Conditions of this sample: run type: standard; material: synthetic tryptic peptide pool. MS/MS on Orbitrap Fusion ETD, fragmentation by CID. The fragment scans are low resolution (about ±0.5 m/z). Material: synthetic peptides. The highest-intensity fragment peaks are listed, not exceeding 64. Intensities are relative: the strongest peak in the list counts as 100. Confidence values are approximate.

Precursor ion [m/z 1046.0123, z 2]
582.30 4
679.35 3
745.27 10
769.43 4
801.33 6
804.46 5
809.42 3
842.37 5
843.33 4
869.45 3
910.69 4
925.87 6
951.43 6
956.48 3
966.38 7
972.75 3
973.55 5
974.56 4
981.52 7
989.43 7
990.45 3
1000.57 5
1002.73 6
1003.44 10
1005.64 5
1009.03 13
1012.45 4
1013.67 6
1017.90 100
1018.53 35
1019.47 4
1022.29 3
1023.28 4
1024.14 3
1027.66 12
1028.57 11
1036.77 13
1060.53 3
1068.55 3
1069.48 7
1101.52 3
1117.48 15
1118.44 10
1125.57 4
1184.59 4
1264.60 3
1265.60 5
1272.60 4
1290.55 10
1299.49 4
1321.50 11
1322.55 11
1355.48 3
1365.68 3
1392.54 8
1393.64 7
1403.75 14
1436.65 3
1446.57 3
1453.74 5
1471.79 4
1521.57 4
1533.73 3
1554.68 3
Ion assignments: 679.35 [y6], 842.37 [y7 +Y], 989.43 [y8 +F], 1060.53 [y9 +A], 1117.48 [y10 +G], 1264.60 [y11 +F], 1321.50 [y12 +G], 1392.54 [y13 +A], 1521.57 [y14 +E], 769.43 [b7], 973.55 [b9 +GF], 1101.52 [b11 +GA], 809.42 [b8-17], 956.48 [b9-17], 1012.45 [b10-18], 1036.77 [prec-18(2+)], 990.45 [y8+i], 1118.44 [y10+i]
Interpretation: QVLDLEAGFGAFYANYSPK picked at isotope +1
Confidence: 90%
Alternatives: none
Chemical formula: C98H140N22O29 | Theoretical neutral mass: 2089.0157 Da | Intensity explained: 22% | Bond coverage: 9 of 18